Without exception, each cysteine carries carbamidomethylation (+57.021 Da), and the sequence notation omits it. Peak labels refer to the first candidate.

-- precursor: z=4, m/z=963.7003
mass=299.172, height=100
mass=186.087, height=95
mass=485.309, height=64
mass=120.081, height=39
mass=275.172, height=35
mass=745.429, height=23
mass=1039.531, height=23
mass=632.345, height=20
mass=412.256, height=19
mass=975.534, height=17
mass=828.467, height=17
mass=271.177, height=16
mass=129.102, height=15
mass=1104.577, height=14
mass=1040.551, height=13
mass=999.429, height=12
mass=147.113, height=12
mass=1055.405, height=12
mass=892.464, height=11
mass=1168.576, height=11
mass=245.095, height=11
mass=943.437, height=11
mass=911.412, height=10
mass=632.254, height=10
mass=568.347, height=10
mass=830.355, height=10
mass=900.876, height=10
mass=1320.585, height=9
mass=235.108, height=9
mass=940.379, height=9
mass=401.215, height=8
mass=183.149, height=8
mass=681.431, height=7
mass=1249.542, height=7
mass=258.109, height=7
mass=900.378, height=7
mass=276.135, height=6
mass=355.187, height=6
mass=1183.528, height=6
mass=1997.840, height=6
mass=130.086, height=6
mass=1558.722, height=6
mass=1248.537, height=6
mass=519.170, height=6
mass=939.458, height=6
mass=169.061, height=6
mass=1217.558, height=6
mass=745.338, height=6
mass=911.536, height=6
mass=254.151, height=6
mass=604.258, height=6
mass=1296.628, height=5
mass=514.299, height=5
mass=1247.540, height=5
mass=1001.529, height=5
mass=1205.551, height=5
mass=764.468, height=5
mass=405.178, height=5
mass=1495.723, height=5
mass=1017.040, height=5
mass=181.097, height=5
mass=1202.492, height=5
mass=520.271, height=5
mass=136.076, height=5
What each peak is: nothing assigned
Possible peptides: no reliable match

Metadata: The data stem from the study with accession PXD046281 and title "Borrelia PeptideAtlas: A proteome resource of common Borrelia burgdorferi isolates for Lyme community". Biological source: Borreliella burgdorferi. Recorded for this sample: run type: fraction series; strain: B31-5A4; extract: total proteome, high pH reversed-phase fractionation; fraction: fraction 11.